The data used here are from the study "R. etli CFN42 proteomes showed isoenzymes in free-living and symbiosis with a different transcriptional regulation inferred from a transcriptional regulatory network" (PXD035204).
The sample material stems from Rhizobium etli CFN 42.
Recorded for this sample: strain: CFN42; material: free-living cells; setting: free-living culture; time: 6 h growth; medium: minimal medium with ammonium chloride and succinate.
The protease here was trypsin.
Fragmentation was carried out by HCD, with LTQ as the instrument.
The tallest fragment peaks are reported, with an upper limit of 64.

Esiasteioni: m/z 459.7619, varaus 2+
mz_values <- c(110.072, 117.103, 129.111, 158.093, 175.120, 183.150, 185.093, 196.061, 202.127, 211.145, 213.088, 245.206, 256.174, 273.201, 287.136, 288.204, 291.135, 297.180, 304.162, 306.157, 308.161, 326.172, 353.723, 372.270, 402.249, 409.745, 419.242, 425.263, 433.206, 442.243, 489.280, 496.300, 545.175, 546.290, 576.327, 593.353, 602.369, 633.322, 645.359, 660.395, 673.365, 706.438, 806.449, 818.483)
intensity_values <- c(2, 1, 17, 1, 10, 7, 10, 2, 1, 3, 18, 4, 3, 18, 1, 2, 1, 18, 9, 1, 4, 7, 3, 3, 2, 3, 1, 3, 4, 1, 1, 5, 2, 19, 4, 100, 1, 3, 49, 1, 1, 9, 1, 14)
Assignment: DPLPAHLR (prob. 99%)
Calculated mass: 917.5083 Da; Mass error: +1.0 ppm; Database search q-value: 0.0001; Protein: Riboflavin biosynthesis protein (ribF, Q2KBZ4)
Identified fragments:
- y5, 593.353
- b2, 213.088
- y5++, 297.180
- y1, 175.120
- a2, 185.093
- y6, 706.438
- b3, 326.172
- internal-PL-CO, 183.150
- y4, 496.300
- y5-NH3, 576.327
- b3-H2O, 308.161
- internal-PL, 211.145
- y3, 425.263
- y6++, 353.723
- y7++, 402.249
- y2, 288.204
- immonium H, 110.072
- y1-NH3, 158.093
- internal-PAH, 306.157
- internal-LPAH, 419.242